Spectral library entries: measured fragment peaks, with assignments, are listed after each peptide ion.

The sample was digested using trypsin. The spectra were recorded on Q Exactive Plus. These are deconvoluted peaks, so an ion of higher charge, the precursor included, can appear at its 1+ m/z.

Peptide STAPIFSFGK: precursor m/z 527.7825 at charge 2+
(74.061,4) (imm. T)
(77.843,4)
(81.070,4)
(84.081,8) (imm. K-NH3)
(84.188,4)
(86.097,59) (imm. L/I)
(87.943,4)
(94.156,4)
(95.086,5)
(97.066,7)
(97.101,6)
(101.072,4)
(102.055,10)
(113.060,4)
(116.071,21)
(116.630,4)
(119.086,4)
(120.081,17) (imm. F)
(123.081,32)
(129.103,11) (y1-H2O)
(139.076,11)
(141.017,4)
(143.081,14)
(147.113,9) (y1)
(161.092,20) (a2)
(171.077,100) (b2-H2O)
(183.150,43) (int(PI-CO))
(184.169,6)
(189.087,10) (b2)
(193.122,5)
(206.155,30)
(209.165,7)
(210.024,8)
(211.144,18) (int(PI))
(218.176,9)
(226.143,4)
(242.114,35) (b3-H2O)
(242.212,5)
(244.042,5)
(269.136,14)
(325.541,5)
(347.088,6)
(351.204,8) (y3)
(355.108,7)
(393.107,5)
(397.120,5)
(438.235,26) (y4)
(584.582,4)
(585.300,44) (y5)
(592.928,5)
(593.481,4)
(699.389,5)
(701.693,5)
(705.588,5)
(795.444,29) (y7)
(866.481,8) (y8)
(921.972,5)
Chance of being right: 99%